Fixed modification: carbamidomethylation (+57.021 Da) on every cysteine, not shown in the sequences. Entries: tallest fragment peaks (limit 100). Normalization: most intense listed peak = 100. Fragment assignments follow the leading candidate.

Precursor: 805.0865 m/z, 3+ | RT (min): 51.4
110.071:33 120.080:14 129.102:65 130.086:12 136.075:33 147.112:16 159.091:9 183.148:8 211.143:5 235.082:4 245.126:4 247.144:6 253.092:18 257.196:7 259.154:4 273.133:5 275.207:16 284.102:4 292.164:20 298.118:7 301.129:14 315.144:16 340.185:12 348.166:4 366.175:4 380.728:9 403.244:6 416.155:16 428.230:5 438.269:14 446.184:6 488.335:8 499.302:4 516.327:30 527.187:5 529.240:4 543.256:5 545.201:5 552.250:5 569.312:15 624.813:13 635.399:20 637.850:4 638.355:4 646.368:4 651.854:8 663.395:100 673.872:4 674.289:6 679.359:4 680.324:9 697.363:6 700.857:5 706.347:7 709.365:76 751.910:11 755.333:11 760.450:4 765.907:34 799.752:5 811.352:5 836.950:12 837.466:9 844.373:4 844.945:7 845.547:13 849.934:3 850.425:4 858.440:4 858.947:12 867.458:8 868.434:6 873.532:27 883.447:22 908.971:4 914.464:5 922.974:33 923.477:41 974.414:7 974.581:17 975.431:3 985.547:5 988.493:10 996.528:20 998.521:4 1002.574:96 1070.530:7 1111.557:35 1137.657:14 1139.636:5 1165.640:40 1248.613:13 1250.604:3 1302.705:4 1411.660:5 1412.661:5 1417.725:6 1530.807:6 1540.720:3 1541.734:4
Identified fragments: y1 +K = 147.112, y2 +K = 275.207, y3 +Y = 438.269, y4 +M = 569.312, y5 +Q = 697.363, y6 +W = 883.447, y7 +I = 996.528, y8 +D = 1111.557, y9 +H = 1248.613, y9++ = 624.813, y10++ +Y = 706.347, y11 +E = 1540.720, b3 +RFV = 403.244, b4 +I = 516.327, b5 +F = 663.395, b6 +P = 760.450, b6++ = 380.728, b7 +I = 873.532, b8 +E = 1002.574, b9 +Y = 1165.640, b10 +H = 1302.705, b10++ = 651.854, b11 +D = 1417.725, b11++ = 709.365, b12 +I = 1530.807, b12++ = 765.907, b13++ +W = 858.947, b14++ +Q = 922.974, b15++ +M = 988.493, y1-H2O = 129.102, y1-NH3 = 130.086, y2-H2O = 257.196, b4-NH3 = 499.302, b5-NH3 = 646.368, b8-NH3 = 985.547, b11-NH3++ = 700.857, b13-H2O++ = 849.934, b13-NH3++ = 850.425, b14-NH3++ = 914.464, a4 = 488.335, a5 = 635.399, a8 = 974.581, internal-PI-CO = 183.148, internal-PI = 211.143, internal-FP = 245.126, internal-FV = 247.144, internal-HD = 253.092, internal-YH-CO = 273.133, internal-YK = 292.164, internal-YH = 301.129, internal-WQ = 315.144, internal-PIE = 340.185, internal-HDI = 366.175, internal-YHD = 416.155, internal-IWQ = 428.230, internal-WQM = 446.184, internal-YHDI = 529.240, internal-IEYH = 543.256, internal-EYHD = 545.201, internal-PIEYHD = 755.333, imm. H = 110.071, imm. F = 120.080, imm. Y = 136.075, imm. W = 159.091, b14++ 13C = 923.477, y11 13C = 1541.734
Best hit: RFVIFPIEYHDIWQMYKK
How sure: firm, 99%
Could also be: none
Theoretical neutral mass: 2412.2453 Da | Bonds covered: 15 of 17 | Taxon: Homo sapiens | Observed mass: 2412.238 Da

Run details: Organism: Homo sapiens. Enzyme used for proteolysis: trypsin. Spectra were acquired by HCD fragmentation.